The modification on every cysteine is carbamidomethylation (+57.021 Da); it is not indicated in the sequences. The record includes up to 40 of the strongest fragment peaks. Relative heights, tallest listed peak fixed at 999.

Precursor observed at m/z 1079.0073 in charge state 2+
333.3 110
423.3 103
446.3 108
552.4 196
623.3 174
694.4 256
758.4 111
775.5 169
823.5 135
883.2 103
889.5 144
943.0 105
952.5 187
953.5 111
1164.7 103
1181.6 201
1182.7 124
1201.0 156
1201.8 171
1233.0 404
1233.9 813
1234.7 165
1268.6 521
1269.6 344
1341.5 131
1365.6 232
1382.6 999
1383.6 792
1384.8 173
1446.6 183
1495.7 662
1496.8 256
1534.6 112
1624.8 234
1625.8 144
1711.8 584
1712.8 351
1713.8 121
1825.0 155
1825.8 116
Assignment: M(ox)GQISEINSQTEEAAEIYK (confidence 0.99)
Mods: oxidation on M1; Monoisotopic mass: 2155.9943 Da; Precursor error: +2.6 ppm; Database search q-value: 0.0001; Protein's organism: Bdellovibrio bacteriovorus; Residues whose order the peaks leave open: M1-Q3, Q10-T11, I17-K19
Peak labels: 333.3 [b3], 423.3 [y3], 446.3 [b4], 552.4 [y4], 623.3 [y5], 694.4 [y6], 758.4 [b7-NH3], 775.5 [b7], 823.5 [y7], 889.5 [b8], 952.5 [y8], 953.5 [y8 iso1], 1181.6 [y10], 1182.7 [y10 iso1], 1268.6 [y11], 1269.6 [y11 iso1], 1365.6 [y12-NH3], 1382.6 [y12], 1383.6 [y12 iso1], 1446.6 [b13-NH3], 1495.7 [y13], 1496.8 [y13 iso1], 1534.6 [b14], 1624.8 [y14], 1625.8 [y14 iso1], 1711.8 [y15], 1712.8 [y15 iso1], 1825.0 [y16], 1825.8 [y16 iso1]

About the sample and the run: The digestion used trypsin. The peptide ions were fragmented by CID. Fragment tolerance: 0.5 m/z.